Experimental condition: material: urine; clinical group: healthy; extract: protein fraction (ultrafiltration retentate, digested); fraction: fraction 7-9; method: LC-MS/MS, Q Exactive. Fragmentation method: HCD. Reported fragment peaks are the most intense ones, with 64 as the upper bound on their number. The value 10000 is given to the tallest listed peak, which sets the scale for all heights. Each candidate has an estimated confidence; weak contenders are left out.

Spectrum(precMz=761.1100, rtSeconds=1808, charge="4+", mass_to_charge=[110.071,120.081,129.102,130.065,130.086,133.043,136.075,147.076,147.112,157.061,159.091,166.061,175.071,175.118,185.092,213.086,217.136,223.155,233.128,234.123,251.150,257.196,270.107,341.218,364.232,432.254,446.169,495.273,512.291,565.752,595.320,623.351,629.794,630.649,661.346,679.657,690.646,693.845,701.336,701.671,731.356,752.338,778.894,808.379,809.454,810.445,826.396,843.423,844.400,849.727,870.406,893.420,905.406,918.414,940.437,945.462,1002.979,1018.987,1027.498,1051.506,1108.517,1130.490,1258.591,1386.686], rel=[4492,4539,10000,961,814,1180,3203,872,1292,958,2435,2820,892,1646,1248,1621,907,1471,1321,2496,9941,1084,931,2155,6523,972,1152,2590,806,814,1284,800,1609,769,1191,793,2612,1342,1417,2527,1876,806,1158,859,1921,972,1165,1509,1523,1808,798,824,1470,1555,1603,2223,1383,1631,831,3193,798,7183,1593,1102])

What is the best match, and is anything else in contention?
IHIMPSM(ox)NPDGFEAVKKPDC(cam)YYSIGR
Est. probability: 0.90

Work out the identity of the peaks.
immonium H 110.071
immonium F 120.081
immonium C(cam) 133.043
immonium Y 136.075
y1 175.118
int PS 185.092
int PD 213.086
a2 223.155
b2 251.150
int KK 257.196
int PDG 270.107
b3 364.232
y4 432.254
int PSM(ox)N 446.169
b4 495.273
y9(2+) 565.752
y5 595.320
y10(2+) 629.794
y16(3+) 630.649
b6-18 661.346
y11(2+) 693.845
y18(3+) 701.336
y18(3+) 13C 701.671
y13(2+) 778.894
b7-18 808.379
b7 826.396
y14(2+) 843.423
y22(3+) 849.727
y23(3+) 893.420
y7 918.414
b8 940.437
y16(2+) 945.462
y17(2+) 1002.979
y18(2+) 1051.506
y19(2+) 1108.517
y9 1130.490
y10 1258.591
y11 1386.686